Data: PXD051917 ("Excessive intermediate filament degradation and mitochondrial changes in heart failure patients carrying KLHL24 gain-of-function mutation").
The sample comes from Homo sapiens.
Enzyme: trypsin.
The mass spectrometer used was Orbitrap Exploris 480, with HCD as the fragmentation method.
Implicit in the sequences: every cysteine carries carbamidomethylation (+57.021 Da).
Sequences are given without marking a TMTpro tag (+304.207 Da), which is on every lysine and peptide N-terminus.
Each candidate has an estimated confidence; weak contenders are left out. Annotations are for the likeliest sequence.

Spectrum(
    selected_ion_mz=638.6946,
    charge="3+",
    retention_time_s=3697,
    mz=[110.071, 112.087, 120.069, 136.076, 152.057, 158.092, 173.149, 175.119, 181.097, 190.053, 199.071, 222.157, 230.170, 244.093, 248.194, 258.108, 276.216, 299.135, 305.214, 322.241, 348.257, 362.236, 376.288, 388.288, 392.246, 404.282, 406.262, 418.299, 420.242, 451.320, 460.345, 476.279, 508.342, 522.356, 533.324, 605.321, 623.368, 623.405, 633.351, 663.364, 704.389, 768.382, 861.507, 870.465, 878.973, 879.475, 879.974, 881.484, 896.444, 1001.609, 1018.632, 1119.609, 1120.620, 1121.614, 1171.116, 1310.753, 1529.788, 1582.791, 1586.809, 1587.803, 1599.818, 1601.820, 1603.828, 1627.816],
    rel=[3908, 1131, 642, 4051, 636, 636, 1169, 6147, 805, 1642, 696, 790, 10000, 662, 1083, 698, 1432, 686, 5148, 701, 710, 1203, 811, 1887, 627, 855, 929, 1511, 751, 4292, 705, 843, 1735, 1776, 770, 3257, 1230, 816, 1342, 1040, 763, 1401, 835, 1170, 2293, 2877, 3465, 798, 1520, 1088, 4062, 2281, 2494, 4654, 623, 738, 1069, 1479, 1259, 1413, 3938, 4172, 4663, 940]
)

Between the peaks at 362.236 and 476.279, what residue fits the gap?
The interval measures 114.043 and matches asparagine (N), residue mass 114.043.

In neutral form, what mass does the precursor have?
In daltons, 1913.062, from (m/z − 1.00728) × 3.

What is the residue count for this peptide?
Length: 11 residues.

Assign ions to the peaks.
175.119 y1 | 1018.632 y6 | 362.236 b1 | 476.279 b2 | 605.321 b3 | 768.382 b4 | 896.444 b5 | 158.092 y1-NH3 | 1001.609 y6-NH3 | 299.135 internal PSN | 112.087 Imm-R-NH3 | 136.076 Imm-Y | 305.214 tag ion

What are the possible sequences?
* GNEYQPSNIKR	almost certain

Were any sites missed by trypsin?
1 altogether: after K10.

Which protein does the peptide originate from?
Large ribosomal subunit protein bL34m (MRPL34, Q9BQ48), residues 50 to 60.

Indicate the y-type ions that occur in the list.
y1 and y6.